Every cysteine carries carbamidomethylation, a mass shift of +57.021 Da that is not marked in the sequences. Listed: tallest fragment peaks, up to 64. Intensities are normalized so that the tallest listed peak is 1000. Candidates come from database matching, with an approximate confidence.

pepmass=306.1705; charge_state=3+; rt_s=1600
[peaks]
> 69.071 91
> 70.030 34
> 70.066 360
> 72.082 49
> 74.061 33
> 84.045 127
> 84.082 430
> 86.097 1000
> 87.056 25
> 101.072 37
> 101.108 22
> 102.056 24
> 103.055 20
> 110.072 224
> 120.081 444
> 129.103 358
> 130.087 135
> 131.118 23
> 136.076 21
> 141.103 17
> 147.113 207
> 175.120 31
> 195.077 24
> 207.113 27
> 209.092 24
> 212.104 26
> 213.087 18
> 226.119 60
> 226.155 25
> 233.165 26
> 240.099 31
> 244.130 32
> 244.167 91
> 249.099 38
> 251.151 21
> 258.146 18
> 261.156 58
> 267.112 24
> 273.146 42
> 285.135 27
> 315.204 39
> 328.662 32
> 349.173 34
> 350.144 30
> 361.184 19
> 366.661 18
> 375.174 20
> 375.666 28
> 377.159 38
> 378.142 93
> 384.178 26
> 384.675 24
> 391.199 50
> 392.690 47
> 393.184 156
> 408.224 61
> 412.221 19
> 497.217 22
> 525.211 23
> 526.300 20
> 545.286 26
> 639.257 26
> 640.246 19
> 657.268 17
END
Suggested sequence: KKDPGM(ox)PK - favoured
Measured neutral mass: 915.490 Da
Fragment ions:
- 70.066: Imm-P
- 74.061: y1++
- 84.082: Imm-K-NH3
- 101.108: a1
- 129.103: b2++
- 130.087: y1-NH3
- 147.113: y1
- 226.155: y2-H2O
- 244.167: y2
- 273.146: y5++
- 328.662: b6-NH3++
- 391.199: y3
- 526.300: b5
- 545.286: y5

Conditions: The biological material was derived from Mus musculus. Experimental condition: strain: EL4; tumor type: T cell lymphoma; extract: membrane-enriched fraction. The digest was prepared with trypsin. Instrument: Q Exactive, HCD.